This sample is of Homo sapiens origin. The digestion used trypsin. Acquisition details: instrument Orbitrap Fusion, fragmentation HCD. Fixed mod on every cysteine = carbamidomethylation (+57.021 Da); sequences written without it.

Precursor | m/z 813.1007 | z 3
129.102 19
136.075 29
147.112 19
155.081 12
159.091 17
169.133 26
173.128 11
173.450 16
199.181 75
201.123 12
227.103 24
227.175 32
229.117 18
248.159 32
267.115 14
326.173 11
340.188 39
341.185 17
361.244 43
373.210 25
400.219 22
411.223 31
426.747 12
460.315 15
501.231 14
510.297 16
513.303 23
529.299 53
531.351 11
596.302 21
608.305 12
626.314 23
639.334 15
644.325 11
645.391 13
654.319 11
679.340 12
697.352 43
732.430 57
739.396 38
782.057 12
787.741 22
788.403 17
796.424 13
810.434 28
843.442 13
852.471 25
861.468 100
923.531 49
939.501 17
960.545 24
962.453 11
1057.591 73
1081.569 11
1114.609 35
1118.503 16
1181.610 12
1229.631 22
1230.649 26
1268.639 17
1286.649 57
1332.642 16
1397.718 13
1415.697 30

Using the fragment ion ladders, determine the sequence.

The precursor, m/z 813.1007 with charge state 3+, has neutral mass 2436.280 Da.

From a start of water plus a proton (19.018), the y ions read from the C-terminal end:
y1 147.112: +128.094 = K
y2 248.159: +101.047 = T
y3 361.244: +113.085 = L/I
y4 460.315: +99.071 = V
y5 531.351: +71.036 = A
y6 645.391: +114.040 = N
y7 732.430: +87.039 = S
y8 861.468: +129.038 = E
y9 960.545: +99.077 = V
y10 1057.591: +97.046 = P
y11 1114.609: +57.018 = G
y12 1229.631: +115.022 = tentatively D
y13 1286.649: +57.018 = G
y14 1415.697: +129.048 = E
Delta mass, final y ion to intact peptide (MH+): 1021.59 = an unresolved gap

b ladder as read from the N-terminus, with a proton (1.007) as the base:
b2 227.175: +226.168 = tentatively L/I + L/I
b(n) 513.303: +286.128 = an unresolved gap
b(n) 739.396: +226.093 = possibly E + P (order not shown)
b(n) 852.471: +113.075 = L/I

Across the two ladders, b 852.471 to the complement of y 1415.697: 170.13 = an unresolved gap

Reading, N- to C-terminus: [226.168 Da][286.128 Da][226.093 Da]L[170.13 Da]EG[115.022 Da]GPVESNAVLTK (unresolved stretches are given as masses). L is written for L/I.

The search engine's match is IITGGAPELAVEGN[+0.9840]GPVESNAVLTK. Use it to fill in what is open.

The gap of 226.168 is II, calculated 226.168.
The gap of 286.128 is TGGA, calculated 286.128.
The gap of 226.093 is PE, calculated 226.095.
The gap of 170.13 is AV, calculated 170.106.
The gap of 115.022 is N[+0.9840], calculated 115.027.
Calculated mass 2436.275 Da; observed 2436.280 Da.

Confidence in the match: 0.99
Annotated peaks: y8 861.47, a2 199.18, y10 1057.59, y7 732.43, y13 1286.65, y10^2 529.30, b10 923.53, y3 361.24, PEL internal 340.19, b8 739.40, y11 1114.61, y2 248.16, b2 227.18, APEL internal 411.22, y14 1415.70, b9 852.47, y9 960.55, PE internal 227.10, b6 513.30, y12 1229.63, y1-18 129.10, y1 147.11, VE internal 229.12, y13-18 1268.64, y4 460.32, PELAVE internal 639.33, y6 645.39, y8-18 843.44, GP internal 155.08, VE-28 internal 201.12, PVE internal 326.17, y5 531.35